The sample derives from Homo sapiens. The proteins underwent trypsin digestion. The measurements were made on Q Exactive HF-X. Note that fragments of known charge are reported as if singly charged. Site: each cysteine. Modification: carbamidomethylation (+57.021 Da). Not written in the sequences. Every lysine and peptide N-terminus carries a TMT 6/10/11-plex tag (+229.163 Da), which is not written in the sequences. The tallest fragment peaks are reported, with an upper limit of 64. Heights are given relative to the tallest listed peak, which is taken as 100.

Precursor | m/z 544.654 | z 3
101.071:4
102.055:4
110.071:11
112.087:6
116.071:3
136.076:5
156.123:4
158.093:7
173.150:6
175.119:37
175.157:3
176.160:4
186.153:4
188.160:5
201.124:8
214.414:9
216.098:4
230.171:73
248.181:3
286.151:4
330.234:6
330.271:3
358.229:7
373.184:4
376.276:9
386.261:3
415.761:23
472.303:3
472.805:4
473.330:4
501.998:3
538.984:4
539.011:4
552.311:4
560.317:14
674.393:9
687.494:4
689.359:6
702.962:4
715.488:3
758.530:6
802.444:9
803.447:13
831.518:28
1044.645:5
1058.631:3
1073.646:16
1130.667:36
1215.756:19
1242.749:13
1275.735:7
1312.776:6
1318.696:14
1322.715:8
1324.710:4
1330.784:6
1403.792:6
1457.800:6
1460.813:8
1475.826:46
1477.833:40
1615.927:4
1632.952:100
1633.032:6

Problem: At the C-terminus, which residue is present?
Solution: Residue: arginine (R).

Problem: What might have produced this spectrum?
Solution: QKDLEGLSQR
Match probability: 0.99

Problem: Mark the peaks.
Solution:
- immonium Q, 101.071
- immonium E, 102.055
- immonium R-NH3, 112.087
- y1-NH3, 158.093
- y1, 175.119
- cleaved tag, 230.171
- y2-NH3, 286.151
- a1, 330.234
- b1, 358.229
- y3-NH3, 373.184
- b3(2+), 415.761
- b4(2+), 472.303
- b4(2+) 13C, 472.805
- precursor-NH3(3+), 538.984
- y5, 560.317
- a2, 687.494
- y6, 689.359
- b2, 715.488
- y7, 802.444
- b7, 1242.749

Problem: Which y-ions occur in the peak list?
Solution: y1, y5, y6 and y7.